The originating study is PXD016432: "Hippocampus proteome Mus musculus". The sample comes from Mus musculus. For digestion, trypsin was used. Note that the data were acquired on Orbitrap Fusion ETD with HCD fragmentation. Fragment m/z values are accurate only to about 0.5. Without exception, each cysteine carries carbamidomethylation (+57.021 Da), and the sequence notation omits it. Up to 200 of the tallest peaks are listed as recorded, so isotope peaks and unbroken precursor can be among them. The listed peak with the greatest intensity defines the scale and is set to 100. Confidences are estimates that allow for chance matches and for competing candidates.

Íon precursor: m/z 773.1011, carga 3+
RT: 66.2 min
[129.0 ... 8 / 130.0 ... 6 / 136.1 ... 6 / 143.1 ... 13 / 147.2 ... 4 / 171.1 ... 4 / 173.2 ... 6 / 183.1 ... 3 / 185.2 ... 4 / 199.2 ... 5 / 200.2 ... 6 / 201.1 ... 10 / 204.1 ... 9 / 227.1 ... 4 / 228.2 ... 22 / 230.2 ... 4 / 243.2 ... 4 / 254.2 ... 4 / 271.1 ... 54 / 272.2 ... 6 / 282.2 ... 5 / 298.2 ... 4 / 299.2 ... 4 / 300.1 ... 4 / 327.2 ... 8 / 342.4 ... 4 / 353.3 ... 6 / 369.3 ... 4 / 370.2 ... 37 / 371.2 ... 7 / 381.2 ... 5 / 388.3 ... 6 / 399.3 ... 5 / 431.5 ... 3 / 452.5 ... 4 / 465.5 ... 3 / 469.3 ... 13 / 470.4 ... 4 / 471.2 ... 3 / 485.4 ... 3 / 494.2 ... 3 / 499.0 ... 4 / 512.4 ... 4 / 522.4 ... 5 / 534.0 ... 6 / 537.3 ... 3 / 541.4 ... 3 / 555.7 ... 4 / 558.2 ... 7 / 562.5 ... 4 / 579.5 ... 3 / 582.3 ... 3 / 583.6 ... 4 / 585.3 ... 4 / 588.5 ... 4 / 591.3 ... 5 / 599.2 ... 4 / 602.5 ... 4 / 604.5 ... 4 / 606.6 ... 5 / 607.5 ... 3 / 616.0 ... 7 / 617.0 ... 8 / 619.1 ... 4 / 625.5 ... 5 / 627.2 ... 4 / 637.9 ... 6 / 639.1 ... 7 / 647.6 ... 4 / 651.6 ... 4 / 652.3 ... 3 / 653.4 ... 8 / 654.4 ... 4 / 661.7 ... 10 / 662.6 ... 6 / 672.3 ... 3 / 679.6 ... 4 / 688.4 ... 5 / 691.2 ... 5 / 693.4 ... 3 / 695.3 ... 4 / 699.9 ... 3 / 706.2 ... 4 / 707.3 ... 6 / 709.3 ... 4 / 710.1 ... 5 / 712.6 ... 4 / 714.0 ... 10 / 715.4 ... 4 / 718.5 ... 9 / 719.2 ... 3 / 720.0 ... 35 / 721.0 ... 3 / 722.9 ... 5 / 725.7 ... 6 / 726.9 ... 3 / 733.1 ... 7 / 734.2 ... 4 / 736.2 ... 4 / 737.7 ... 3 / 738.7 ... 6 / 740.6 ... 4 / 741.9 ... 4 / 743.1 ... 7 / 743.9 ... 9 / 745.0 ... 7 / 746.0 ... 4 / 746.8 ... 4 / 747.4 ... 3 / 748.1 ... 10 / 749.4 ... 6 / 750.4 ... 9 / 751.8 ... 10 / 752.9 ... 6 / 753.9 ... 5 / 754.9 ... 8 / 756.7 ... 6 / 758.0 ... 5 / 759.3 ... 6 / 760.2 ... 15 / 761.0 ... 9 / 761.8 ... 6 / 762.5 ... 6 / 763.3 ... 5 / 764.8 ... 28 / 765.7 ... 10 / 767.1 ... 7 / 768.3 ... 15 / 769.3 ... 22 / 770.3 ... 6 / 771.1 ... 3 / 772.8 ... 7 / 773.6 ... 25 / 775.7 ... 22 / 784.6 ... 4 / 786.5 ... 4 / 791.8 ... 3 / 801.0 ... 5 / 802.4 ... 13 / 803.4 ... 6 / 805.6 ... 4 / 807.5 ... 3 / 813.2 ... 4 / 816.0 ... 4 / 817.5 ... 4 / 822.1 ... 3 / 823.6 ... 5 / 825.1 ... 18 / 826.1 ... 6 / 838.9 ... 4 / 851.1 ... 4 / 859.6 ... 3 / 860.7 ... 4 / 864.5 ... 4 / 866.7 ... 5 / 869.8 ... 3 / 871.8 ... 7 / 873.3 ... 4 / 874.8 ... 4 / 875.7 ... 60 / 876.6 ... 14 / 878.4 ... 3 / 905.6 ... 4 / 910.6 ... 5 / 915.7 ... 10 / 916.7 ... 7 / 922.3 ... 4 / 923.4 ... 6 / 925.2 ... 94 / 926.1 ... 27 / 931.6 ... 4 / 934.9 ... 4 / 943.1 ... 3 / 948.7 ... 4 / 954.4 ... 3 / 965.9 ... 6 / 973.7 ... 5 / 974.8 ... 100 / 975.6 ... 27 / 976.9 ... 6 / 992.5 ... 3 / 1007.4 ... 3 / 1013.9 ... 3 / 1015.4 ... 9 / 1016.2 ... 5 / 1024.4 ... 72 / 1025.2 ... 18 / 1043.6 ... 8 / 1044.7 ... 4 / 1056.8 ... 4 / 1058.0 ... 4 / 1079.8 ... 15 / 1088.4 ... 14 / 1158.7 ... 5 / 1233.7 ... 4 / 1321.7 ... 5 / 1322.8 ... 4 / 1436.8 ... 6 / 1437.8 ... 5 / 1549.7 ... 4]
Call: [+43.0058]-VQVVVTVLDYDKIGKNDAIGK
Est. probability: 85%
Competing matches: none
Monoisotopic mass: 2316.2689 Da
Bonds covered: 15 of 20
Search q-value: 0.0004
Taxon: Mus musculus
Residues the ladder does not order: K12-I13, G14-D17, A18-I19
Identified fragments:
129.0,y1-H2O
136.1,imm. Y
143.1,b1
147.2,y1
204.1,y2
271.1,b2
370.2,b3
388.3,y4
469.3,b4
470.4,b4 isotope
617.0,y17+++
661.7,y12++ or b18-H2O+++
720.0,y20-H2O+++
750.4,b7-H2O
775.7,y14++
802.4,y8
803.4,y8 isotope
825.1,y15++
875.7,y16++
925.2,y17++
974.8,y18++
1024.4,y19++
1043.6,y10
1044.7,y10 isotope
1088.4,y20++
1158.7,y11
1321.7,y12
1322.8,y12 isotope
1436.8,y13
1437.8,y13 isotope
1549.7,y14